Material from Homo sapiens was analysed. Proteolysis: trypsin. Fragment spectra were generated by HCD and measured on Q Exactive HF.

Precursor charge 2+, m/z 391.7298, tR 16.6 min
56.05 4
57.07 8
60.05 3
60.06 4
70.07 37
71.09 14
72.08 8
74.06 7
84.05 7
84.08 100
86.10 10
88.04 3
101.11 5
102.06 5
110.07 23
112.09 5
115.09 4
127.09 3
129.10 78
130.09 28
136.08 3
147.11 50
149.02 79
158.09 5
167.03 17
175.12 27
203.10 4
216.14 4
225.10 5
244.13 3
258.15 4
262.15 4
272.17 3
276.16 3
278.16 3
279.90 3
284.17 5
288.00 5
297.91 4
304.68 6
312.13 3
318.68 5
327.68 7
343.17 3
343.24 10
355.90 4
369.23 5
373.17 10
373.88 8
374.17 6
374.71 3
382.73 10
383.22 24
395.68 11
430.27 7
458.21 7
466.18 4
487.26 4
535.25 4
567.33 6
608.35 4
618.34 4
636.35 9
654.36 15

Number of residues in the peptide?
Number of residues: 7.

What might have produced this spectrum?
{"KSHSPVK": 0.98}

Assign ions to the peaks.
y(1) at 147.11, y(3) at 343.24, y(4) at 430.27, y(5) at 567.33, y(5)²⁺ at 284.17, y(6) at 654.36, y(6)²⁺ at 327.68, b(2) at 216.14, b(6) at 636.35, b(6)²⁺ at 318.68, y(1)-H2O at 129.10, y(1)-NH3 at 130.09, b(6)-H2O at 618.34, a(1) at 101.11, a(6) at 608.35, precursor-H2O²⁺ at 382.73, precursor-NH3²⁺ at 383.22, SHS internal at 312.13, immonium S at 60.05, immonium P at 70.07, immonium V at 72.08, immonium K-NH3 at 84.08, immonium H at 110.07

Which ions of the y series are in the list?
y1, y3, y4, y5 and y6.